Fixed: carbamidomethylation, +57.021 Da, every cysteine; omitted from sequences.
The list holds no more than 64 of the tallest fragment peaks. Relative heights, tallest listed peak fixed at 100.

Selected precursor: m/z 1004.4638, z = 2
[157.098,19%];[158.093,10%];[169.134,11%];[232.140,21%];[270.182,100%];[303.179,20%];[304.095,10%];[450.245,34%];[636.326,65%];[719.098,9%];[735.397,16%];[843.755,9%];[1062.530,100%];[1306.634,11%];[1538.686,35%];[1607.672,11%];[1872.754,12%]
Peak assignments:
  157.10 b2
  158.09 y1-NH3
  232.14 y2
  270.18 b3
  303.18 y3
  304.10 int. MGD
  450.25 y4
  636.33 y5
  735.40 y6
  1062.53 y9
  1607.67 y14
Peptide: GVLMGDEEDPETVWFAGR
Estimated confidence: near certain
Modifications: none
Elemental formula: C88H130N22O30S
Calculated monoisotopic mass: 2006.9044 Da
Error: +4.3 ppm
Explained intensity: 82%
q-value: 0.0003
Source protein: Heterokaryon incompatibility domain-containing protein (SMACR_08522, A0A8S8ZHQ2)
Protein positions: 229-246
Organism: Sordaria macrospora
Measured neutral mass: 2006.913 Da

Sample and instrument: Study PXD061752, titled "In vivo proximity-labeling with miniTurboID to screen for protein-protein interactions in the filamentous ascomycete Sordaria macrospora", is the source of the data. Source organism: Sordaria macrospora. The sample: material: mycelium, biotin affinity-enriched proteins; medium: Biomalt maize medium. Protease: trypsin. Instrument for these spectra: Q Exactive HF. Peaks come from MaxQuant's processed lists, in which most multiply charged fragments are given as 1+.